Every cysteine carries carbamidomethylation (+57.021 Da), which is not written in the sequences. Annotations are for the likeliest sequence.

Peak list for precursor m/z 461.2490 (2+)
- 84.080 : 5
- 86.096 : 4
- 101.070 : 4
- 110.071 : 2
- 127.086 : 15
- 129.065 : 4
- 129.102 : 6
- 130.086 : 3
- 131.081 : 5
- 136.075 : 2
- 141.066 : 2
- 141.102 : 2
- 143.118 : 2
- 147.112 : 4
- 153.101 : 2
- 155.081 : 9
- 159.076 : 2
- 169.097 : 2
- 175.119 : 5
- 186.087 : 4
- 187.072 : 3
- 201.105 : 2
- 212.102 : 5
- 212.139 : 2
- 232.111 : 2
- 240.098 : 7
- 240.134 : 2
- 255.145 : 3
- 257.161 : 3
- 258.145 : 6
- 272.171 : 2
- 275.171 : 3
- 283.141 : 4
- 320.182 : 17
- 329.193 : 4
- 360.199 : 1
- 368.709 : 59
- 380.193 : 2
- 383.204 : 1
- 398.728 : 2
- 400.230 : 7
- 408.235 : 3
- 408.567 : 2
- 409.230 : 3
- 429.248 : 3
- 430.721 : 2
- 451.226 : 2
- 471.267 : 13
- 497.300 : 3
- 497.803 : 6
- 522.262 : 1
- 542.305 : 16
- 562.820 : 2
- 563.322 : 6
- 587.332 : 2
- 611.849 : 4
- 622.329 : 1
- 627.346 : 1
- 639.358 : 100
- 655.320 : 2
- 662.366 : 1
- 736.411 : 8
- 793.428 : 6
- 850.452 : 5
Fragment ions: 175.119 (y1), 272.171 (y2), 329.193 (y3), 400.230 (y4), 471.267 (y5), 542.305 (y6), 639.358 (y7), 320.182 (y7²⁺), 736.411 (y8), 368.709 (y8²⁺), 793.428 (y9), 850.452 (y10), 129.065 (b2), 186.087 (b3), 283.141 (b4), 380.193 (b5), 451.226 (b6), 522.262 (b7), 255.145 (y2-NH3), 383.204 (y4-NH3), 622.329 (y7-NH3), 360.199 (y8-NH3²⁺), 101.070 (a2), 127.086 (internal GP-CO), 141.102 (internal PA-CO), 155.081 (internal GP), 169.097 (internal PA), 212.102 (internal GGP), 240.134 (internal PAA)
Sequence: AGGPPAAAGPR
Assignment confidence: confident
Modifications: none
Formula: C39H64N14O12
Cleavages seen: 10 of 10
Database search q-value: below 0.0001
Protein: GYF domain-containing protein (TGME49_298610, A0A125YK80)
Location: 806-816
Measured neutral mass: 920.483 Da
Order not shown by the fragments: none

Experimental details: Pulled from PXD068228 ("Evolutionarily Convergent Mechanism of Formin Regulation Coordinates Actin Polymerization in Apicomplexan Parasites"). Taxon: Toxoplasma gondii ME49. Experimental condition: strain: ME49; extract: in-gel tryptic digest. Proteins were proteolysed with trypsin. The data come from Orbitrap Eclipse.